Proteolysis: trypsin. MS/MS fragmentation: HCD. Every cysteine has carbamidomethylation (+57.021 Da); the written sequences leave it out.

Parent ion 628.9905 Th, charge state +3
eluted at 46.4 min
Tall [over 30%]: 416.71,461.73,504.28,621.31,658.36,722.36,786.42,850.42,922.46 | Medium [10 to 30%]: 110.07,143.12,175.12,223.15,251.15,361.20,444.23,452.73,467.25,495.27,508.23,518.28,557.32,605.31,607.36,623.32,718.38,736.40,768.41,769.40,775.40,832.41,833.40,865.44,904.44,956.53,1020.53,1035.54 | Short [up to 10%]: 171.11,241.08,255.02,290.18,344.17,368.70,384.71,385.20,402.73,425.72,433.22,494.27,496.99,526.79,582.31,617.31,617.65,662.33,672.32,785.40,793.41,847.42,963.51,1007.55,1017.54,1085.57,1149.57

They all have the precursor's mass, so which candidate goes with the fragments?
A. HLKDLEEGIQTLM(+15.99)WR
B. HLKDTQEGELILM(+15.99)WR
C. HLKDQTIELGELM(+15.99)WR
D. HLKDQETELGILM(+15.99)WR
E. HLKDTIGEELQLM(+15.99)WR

A: HLKDLEEGIQTLM(+15.99)WR. In terms of matched b and y ions, the counts are 22 for A, 6 for B, 6 for C, 6 for D and 6 for E.

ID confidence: 99%
Peak annotations:
175.12  y1+
361.20  y2+
508.23  y3+
621.31  y4+
722.36  y5+
850.42  y6+
425.72  y6++
963.51  y7+
1020.53  y8+
1149.57  y9+
251.15  b2+
494.27  b4+
607.36  b5+
736.40  b6+
368.70  b6++
865.44  b7+
433.22  b7++
922.46  b8+
461.73  b8++
1035.54  b9+
518.28  b9++
582.31  b10++
344.17  y2-NH3+
444.23  y3-CH4SO+
557.32  y4-CH4SO+
658.36  y5-CH4SO+
786.42  y6-CH4SO+
832.41  y6-H2O+
833.40  y6-NH3+
416.71  y6-H2O++
956.53  y8-CH4SO+
1085.57  y9-CH4SO+
718.38  b6-H2O+
847.42  b7-H2O+
904.44  b8-H2O+
452.73  b8-H2O++
1017.54  b9-H2O+
223.15  a2+
1007.55  a9+
623.32  precursor-NH3+++
143.12  internal GI-CO
171.11  internal GI
110.07  immonium H